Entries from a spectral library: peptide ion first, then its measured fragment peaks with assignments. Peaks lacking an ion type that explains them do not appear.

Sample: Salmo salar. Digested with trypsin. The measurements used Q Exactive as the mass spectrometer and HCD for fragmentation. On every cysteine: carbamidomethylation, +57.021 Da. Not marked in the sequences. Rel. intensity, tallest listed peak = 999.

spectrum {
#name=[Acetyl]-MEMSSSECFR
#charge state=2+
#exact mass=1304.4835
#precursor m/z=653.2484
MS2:
1003.388, Intensität 263 [y8]
872.356, Intensität 999 [y7]
854.353, Intensität 91 [y7-H2O]
785.319, Intensität 481 [y6]
698.293, Intensität 320 [y5]
611.262, Intensität 235 [y4]
482.220, Intensität 266 [y3]
465.193, Intensität 69 [y3-NH3]
305.162, Intensität 88 [y2-NH3]
303.101, Intensität 779 [b2]
175.119, Intensität 409 [y1]
174.058, Intensität 816 [b1]
146.064, Intensität 530 [a1]
120.081, Intensität 450 [imm. F]
104.054, Intensität 554 [imm. M]
102.056, Intensität 833 [imm. E]
}
Chance of being right: 0.99